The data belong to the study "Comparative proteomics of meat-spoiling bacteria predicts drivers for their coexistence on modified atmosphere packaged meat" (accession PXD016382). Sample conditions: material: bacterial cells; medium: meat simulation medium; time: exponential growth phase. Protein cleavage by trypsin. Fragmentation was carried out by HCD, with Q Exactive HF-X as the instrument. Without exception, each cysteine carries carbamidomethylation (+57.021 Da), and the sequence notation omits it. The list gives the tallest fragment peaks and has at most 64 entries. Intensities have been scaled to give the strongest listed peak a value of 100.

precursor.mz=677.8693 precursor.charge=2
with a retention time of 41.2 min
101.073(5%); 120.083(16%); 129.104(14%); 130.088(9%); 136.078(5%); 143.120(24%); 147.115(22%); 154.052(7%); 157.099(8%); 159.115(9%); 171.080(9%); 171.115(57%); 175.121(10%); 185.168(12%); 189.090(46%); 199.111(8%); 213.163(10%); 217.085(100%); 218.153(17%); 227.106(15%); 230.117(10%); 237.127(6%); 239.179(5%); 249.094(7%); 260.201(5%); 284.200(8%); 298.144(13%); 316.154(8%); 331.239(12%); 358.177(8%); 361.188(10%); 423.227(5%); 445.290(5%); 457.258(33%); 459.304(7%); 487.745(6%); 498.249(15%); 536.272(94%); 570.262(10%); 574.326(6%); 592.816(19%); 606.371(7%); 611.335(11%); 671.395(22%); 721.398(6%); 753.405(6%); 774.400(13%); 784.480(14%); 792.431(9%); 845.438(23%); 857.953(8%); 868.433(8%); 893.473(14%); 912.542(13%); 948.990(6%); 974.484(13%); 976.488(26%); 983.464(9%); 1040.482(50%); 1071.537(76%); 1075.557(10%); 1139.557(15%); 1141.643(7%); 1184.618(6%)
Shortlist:
* AVLPEAYLHGER (confident, 99%)
Bond coverage: 9 of 11
Observed mass: 1353.724 Da
Peaks accounted for:
175.121  y1
361.188  y3
498.249  y4
611.335  y5
774.400  y6
845.438  y7
423.227  y7 2+
974.484  y8
487.745  y8 2+
1071.537  y9
536.272  y9 2+
1184.618  y10
592.816  y10 2+
171.115  b2
284.200  b3
143.120  a2
298.144  internal PEA
136.078  immonium Y
Apparently also in the isolation window: SEVGDDM(+15.99)FQLAK (2+, m/z 678.32): y1 147.115, b2 217.085, y2 218.153, b3 316.154, y3 331.239, y5 606.371, y6 753.405, y7 868.433, y8 983.464, y9 1040.482, y10 1139.557